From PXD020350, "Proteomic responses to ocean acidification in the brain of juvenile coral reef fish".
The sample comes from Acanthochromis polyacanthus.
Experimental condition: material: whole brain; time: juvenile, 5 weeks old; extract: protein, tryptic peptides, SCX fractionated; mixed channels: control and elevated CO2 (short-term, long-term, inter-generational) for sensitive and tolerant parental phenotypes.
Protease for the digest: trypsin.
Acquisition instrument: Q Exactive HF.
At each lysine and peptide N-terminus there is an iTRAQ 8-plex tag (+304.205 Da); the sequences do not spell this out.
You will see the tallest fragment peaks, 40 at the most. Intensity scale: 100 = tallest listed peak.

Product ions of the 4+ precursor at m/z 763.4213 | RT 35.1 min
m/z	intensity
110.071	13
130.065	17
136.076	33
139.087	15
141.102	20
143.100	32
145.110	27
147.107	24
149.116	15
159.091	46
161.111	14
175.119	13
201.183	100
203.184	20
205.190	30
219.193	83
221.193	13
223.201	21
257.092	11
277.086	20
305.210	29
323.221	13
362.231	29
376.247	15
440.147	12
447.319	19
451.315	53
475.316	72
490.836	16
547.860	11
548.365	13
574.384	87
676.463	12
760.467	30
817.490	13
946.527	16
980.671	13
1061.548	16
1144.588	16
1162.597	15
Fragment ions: y1 +K at 451.32; y3 +PK at 980.67; y3 2+ at 490.84; y4 2+ +N at 547.86; b1 +G at 362.23; b2 +I at 475.32; b3 +V at 574.38; b4 +W at 760.47; b5 +G at 817.49; b6 +E at 946.53; b7 +D at 1061.55; b8 +T at 1162.60; b8-H2O at 1144.59; a2 at 447.32; internal-M(ox)E at 277.09; internal-M(ox)EY at 440.15; imm Y at 136.08; imm W at 159.09; cleaved tag at 305.21; y4 2+ isotope at 548.37
Proposed sequence: GIVWGEDTLM(ox)EYLENPKK
Confidence in the match: near certain
Modified residues: oxidation on M10; Elemental formula: C117[13C]21H220N31[15N]3O40S; Theoretical neutral mass: 3049.6562 Da; Source protein: Cytochrome c (A0A3Q1ETE0); Protein positions: 57-74; Measured neutral mass: 3049.656 Da; Stretches of unproven order: L9-E14, P16-K17